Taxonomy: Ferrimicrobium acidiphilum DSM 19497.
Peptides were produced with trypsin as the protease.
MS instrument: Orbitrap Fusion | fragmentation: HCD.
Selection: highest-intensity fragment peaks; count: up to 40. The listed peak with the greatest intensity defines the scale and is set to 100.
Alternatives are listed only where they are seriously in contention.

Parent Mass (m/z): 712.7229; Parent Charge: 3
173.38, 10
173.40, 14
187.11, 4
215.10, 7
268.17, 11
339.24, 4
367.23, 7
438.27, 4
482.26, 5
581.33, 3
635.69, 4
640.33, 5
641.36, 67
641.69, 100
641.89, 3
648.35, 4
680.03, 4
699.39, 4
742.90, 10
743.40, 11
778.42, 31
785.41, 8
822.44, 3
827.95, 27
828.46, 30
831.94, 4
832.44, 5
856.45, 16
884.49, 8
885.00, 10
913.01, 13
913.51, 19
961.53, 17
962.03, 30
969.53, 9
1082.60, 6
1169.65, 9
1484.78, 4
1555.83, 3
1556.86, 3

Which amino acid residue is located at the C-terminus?
The residue is lysine (K).

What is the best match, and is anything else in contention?
VDPGLVASDLSLLAHMWALK, probability 99%

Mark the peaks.
y5	648.35
y6	785.41
y7	856.45
y8	969.53
y10	1169.65
y12²⁺	699.39
y13	1484.78
y13²⁺	742.90
y14	1555.83
y14²⁺	778.42
y15²⁺	827.95
y16²⁺	884.49
y17²⁺	913.01
y18²⁺	961.53
y18³⁺	641.36
b2	215.10
b5	482.26
b6	581.33
a2	187.11
int. PGL	268.17
int. PGLV	367.23
int. PGLVA	438.27
y18³⁺ isotope	641.69
y13²⁺ isotope	743.40
y15²⁺ isotope	828.46
y16²⁺ isotope	885.00
y17²⁺ isotope	913.51
y18²⁺ isotope	962.03